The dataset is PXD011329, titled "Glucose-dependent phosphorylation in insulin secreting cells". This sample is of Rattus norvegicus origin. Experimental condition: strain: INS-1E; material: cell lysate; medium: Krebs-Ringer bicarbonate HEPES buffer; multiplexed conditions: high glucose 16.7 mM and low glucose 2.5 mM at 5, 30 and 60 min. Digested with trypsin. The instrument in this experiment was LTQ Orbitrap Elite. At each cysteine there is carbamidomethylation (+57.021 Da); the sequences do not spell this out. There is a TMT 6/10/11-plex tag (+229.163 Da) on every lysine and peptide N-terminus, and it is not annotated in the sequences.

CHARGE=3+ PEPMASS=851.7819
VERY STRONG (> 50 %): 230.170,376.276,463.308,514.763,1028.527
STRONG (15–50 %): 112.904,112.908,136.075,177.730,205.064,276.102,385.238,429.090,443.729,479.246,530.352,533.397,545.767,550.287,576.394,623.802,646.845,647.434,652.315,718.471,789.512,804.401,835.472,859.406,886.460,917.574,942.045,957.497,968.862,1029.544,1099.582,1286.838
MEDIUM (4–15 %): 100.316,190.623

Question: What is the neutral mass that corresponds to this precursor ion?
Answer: A neutral mass of 2552.324 Da follows from (m/z − 1.00728) × 3.

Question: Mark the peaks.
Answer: 230.17 is cleaved tag | 463.31 is y2 | 376.28 is y1 | 1028.53 is b8 | 647.43 is y4 | 957.50 is b7 | 1099.58 is b9 | 789.51 is y6 | 718.47 is y5 | 576.39 is y3 | 276.10 is int(AM(ox)G) | 917.57 is y7 | 886.46 is b6 | 136.08 is Y immonium | 205.06 is int(M(ox)G)

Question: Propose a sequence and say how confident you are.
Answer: NINADEAAAM(ox)GAVYQAAALSK
Probability correct: 0.99